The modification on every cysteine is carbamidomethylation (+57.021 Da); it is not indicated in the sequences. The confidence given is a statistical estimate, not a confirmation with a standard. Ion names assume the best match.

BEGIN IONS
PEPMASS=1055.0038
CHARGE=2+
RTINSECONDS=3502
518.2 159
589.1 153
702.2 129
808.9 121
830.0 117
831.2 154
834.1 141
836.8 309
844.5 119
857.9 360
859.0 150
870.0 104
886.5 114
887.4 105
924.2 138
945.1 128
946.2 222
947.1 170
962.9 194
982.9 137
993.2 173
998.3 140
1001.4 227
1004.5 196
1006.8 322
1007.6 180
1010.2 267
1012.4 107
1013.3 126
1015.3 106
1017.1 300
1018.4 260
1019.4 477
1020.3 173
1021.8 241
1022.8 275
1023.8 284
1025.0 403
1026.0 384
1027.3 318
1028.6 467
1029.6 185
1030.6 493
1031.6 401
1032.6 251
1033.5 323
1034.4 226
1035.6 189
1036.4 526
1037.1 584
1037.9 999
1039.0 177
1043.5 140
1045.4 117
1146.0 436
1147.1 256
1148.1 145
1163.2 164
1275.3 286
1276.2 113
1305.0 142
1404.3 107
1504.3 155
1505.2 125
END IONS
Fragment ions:
mz,ion
518.2,y5
589.1,y6
702.2,y7
831.2,y8
834.1,b8
945.1,b9-H2O
946.2,y9 or b9-NH3
1017.1,y10
1163.2,b11
1275.3,y12
1276.2,y12+i
1504.3,y14
1505.2,y14+i
Proposed peptide: VYAEAATQEEADELANSVAK [90%]
Mods: none
Chemical formula: C89H141N23O36
Calculated mass: 2107.9910 Da
Precursor mass error: +1.0 ppm
Matched intensity: 15%
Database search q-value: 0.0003
Neutral mass: 2107.993 Da

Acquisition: Cleavage enzyme: trypsin. Fragmentation was carried out by CID. Expect fragment mass errors of up to 0.5 m/z.